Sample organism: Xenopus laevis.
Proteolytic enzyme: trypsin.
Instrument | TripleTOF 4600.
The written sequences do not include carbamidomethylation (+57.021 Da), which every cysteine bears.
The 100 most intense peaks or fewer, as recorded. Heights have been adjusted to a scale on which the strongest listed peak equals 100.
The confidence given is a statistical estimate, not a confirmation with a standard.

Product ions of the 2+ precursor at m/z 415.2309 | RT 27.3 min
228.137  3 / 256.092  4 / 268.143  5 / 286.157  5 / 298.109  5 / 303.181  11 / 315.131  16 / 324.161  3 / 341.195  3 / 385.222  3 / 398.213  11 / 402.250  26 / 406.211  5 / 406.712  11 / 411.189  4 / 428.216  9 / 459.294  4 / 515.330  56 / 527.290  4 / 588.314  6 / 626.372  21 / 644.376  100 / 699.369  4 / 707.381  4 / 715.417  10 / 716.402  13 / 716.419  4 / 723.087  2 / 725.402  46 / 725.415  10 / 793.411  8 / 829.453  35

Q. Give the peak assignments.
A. 303.18 y_2 +QR; 402.25 y_3 +V; 515.33 y_4 +L; 644.38 y_5 +E; 715.42 y_6 +A; 315.13 b_3 +NAE; 428.22 b_4 +L; 527.29 b_5 +V; 286.16 y_2-NH3; 385.22 y_3-NH3; 626.37 y_5-H2O; 298.11 b_3-NH3; 411.19 b_4-NH3; 406.71 prec-NH3 2+; 228.14 internal VQ; 716.42 y_6 isotope

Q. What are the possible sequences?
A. NAELVQR (0.99)

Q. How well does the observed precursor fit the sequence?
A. Calculated m/z: 415.2300; error: +2.3 ppm.